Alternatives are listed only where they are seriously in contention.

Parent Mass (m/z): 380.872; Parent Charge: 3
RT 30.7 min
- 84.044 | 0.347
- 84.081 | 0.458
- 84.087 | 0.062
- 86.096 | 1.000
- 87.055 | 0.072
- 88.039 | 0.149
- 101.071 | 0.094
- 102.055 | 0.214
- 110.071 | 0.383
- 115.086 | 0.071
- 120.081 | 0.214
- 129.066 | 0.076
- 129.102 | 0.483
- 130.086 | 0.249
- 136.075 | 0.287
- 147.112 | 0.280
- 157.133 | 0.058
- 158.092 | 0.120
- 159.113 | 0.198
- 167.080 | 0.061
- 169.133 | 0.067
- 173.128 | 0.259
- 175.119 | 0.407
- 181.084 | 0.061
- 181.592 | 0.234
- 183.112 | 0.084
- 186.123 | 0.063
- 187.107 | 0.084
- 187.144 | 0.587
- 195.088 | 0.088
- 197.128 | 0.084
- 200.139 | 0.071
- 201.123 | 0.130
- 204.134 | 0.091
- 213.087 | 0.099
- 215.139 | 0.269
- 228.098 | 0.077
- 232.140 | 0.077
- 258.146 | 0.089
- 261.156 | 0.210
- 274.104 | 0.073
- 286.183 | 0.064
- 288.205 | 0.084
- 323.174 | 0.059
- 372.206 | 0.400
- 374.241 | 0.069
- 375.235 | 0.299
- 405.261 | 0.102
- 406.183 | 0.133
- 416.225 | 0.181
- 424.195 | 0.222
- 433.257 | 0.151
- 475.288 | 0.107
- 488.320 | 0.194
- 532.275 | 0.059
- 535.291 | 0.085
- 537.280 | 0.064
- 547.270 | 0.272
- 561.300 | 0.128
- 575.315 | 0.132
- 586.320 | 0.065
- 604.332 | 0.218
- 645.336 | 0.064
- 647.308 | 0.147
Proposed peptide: HGQTLETLGGK
Conf.: 99%
Lower-ranked matches: none
Molecular formula: C48H81N15O17
Theoretical neutral mass: 1139.5935 Da
Bond coverage: 8 of 10
From protein: Transforming growth factor-beta-induced protein ig-h3 (TGFBI, Q15582)
Position in protein: 451-461
Neutral mass: 1139.594 Da
Residues the ladder does not order: H1-G2, Q3-T4
Assigned peaks:
y1 147.112
y2 204.134
y3 261.156
y4 374.241
y5 475.288
y6 604.332
b2 195.088
b4 424.195
b5 537.280
y1-18 129.102
y1-17 130.086
y2-18 186.123
y2-17 187.107
y6-18 586.320
b4-18 406.183
imm(E-18) 84.044
imm(K-17) 84.081
imm(L/I) 86.096
imm(Q) 101.071
imm(E) 102.055
imm(H) 110.071

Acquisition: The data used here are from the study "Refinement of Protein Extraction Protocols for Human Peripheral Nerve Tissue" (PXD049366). Material from Homo sapiens was analysed. Experimental condition: material: sural nerve tissue, fresh frozen; extract: RIPA buffer then 8 M urea, Bullet Blender; dose: 10000 µg tissue. For digestion, trypsin was used. Acquisition details: instrument Orbitrap Eclipse, fragmentation HCD.